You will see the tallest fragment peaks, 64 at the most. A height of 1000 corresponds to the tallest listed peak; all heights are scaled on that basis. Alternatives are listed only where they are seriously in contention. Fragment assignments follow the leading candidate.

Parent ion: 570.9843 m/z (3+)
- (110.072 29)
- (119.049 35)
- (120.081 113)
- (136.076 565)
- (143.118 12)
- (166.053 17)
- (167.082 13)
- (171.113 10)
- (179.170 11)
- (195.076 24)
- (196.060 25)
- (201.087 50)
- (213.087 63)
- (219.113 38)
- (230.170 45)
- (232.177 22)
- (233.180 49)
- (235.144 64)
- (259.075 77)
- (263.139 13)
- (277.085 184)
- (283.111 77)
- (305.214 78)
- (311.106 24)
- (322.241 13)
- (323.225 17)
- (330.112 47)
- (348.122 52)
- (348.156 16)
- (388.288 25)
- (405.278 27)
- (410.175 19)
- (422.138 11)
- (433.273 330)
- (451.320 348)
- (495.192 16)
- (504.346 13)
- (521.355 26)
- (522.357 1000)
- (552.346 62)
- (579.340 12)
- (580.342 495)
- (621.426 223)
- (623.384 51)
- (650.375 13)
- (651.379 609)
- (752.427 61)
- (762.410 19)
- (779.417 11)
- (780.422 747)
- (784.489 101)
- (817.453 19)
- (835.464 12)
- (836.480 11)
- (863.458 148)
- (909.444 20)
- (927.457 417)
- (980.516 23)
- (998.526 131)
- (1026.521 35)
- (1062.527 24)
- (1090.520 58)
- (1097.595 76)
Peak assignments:
451.32 y1 +K(tmtpro)
522.36 y2 +A
621.43 y3 +V
784.49 y4 +Y
433.27 b1 +(tmtpro)-Q
580.34 b2 +F
651.38 b3 +A
780.42 b4 +E
927.46 b5 +M(ox)
1090.52 b6 +Y
504.35 y2-H2O
762.41 b4-H2O
863.46 b5-CH4SO
909.44 b5-H2O
1026.52 b6-CH4SO
405.28 a1
552.35 a2
623.38 a3
752.43 a4
1062.53 a6
143.12 int. VA-CO
171.11 int. VA
201.09 int. AE
219.11 int. FA
235.14 int. YV-CO
259.08 int. EM(ox)-H2O
263.14 int. YV
277.09 int. EM(ox)
283.11 int. M(ox)Y-CO
311.11 int. M(ox)Y
330.11 int. AEM(ox)-H2O
348.12 int. AEM(ox)
348.16 int. FAE
410.18 int. M(ox)YV
495.19 int. FAEM(ox)
120.08 imm(F)
136.08 imm(Y)
305.21 whole tag
Best match: (tmtpro)-QFAEM(ox)YVAK(tmtpro)
Match confidence: 99%
Other contenders: none close
Modified residues: a TMTpro tag on the N-terminus, oxidation on M5 and a TMTpro tag on K9
Molecular formula: C66[13C]14H125N13[15N]4O21S
Calculated monoisotopic mass: 1709.9308 Da
Measured neutral mass: 1709.931 Da
Stretches of unproven order: none

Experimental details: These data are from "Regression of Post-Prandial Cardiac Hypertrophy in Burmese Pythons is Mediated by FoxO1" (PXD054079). Origin (species): Python bivittatus. The protease here was trypsin. Instrument used: Q Exactive HF-X. These are deconvoluted peaks, so an ion of higher charge, the precursor included, can appear at its 1+ m/z.